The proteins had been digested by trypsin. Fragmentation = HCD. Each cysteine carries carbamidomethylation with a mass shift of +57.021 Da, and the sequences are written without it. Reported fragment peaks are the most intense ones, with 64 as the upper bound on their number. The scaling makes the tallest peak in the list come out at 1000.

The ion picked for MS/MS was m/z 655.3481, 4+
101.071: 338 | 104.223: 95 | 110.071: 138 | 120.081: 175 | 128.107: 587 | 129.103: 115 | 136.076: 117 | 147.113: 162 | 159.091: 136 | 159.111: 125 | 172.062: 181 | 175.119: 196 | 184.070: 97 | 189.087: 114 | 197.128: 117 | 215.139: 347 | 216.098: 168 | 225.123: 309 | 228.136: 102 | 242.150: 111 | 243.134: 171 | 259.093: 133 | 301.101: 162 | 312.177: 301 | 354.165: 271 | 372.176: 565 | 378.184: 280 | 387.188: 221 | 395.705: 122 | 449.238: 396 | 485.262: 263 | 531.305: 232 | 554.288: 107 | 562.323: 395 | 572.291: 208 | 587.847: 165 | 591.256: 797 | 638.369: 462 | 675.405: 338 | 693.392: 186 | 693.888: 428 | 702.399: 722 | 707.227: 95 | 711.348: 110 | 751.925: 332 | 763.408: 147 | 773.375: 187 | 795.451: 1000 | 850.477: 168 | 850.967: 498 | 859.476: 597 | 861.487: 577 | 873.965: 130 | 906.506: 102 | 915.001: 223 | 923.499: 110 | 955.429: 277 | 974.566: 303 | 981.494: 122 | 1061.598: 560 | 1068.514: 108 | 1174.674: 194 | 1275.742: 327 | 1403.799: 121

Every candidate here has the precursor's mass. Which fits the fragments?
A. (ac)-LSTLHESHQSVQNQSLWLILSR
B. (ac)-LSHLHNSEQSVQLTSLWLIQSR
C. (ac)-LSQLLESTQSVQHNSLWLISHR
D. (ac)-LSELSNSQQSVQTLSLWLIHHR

(ac)-LSELSNSQQSVQTLSLWLIHHR, option D. A count of matched b and y ions gives 2 for A, 2 for B, 3 for C and 25 for D.

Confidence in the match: firm
Peak identities: 101.071 Q immonium, 110.071 H immonium, 128.107 a1, 159.091 W immonium, 175.119 y1, 215.139 a2, 216.098 int(SQ), 225.123 y3++, 228.136 int(VQ), 243.134 b2, 312.177 y2, 354.165 b3-H2O, 372.176 b3, 449.238 y3, 485.262 b4, 531.305 y8++, 554.288 b5-H2O, 562.323 y4, 572.291 b5, 587.847 y9++, 638.369 y10++, 675.405 y5, 693.392 y11-H2O++, 693.888 y11-NH3++, 702.399 y11++, 751.925 y12++, 773.375 b7, 795.451 y13++, 850.477 y14-H2O++, 850.967 y14-NH3++, 859.476 y14++, 861.487 y6, 915.001 y15-NH3++, 923.499 y15++, 974.566 y7, 1061.598 y8, 1174.674 y9, 1275.742 y10, 1403.799 y11